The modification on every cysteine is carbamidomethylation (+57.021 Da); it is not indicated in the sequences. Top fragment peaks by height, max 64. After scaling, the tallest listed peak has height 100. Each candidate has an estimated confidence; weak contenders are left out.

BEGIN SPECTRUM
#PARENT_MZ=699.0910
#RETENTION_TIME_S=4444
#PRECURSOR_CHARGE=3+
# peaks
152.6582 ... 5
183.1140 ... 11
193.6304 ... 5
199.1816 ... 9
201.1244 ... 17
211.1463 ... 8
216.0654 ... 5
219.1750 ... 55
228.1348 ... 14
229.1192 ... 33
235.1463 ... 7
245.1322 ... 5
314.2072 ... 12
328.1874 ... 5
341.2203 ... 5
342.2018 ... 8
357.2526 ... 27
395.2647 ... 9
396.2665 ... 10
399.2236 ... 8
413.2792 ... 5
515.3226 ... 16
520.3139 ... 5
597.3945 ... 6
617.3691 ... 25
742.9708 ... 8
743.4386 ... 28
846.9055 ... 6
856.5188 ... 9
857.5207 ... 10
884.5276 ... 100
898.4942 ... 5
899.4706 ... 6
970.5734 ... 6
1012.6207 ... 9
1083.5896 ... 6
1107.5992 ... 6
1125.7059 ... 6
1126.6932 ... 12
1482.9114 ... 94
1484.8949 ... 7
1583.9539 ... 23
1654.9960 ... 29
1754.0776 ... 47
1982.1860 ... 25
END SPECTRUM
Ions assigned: 357.2526 is y3 +PIK, 520.3139 is y4 +Y, 617.3691 is y5 +P, 884.5276 is y8 +PGI, 1012.6207 is y9 +K, 1125.7059 is y10 +L, 1482.9114 is y13 +PLF, 1583.9539 is y14 +T, 1654.9960 is y15 +A, 1754.0776 is y16 +V, 1982.1860 is y18 +N[+0.9840]L, 229.1192 is b2 +LN[+0.9840], 342.2018 is b3 +L, 970.5734 is b9, 201.1244 is a2, 314.2072 is a3, 211.1463 is int. PL, 328.1874 is int. N[+0.9840]LV, 399.2236 is int. N[+0.9840]LVA
Assignment: LN[+0.9840]LVATPLFLKPGIPYPIK
Estimated confidence: 0.95
Not ruled out: none
Modifications: deamidation on N2
Chemical formula: C104H167N21O24
Theoretical neutral mass: 2094.2493 Da
Mass error: +0.9 ppm
Share of listed intensity explained: 64%
Cleavages seen: 12 of 18
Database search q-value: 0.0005
Neutral mass: 2094.251 Da
Residues the ladder does not order: P7-F9, P12-I14, P17-K19

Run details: The analysed material came from Homo sapiens. The sample: material: laser-microdissected glomeruli (FFPE kidney biopsy); clinical group: dense deposit disease. The proteins were cleaved with trypsin.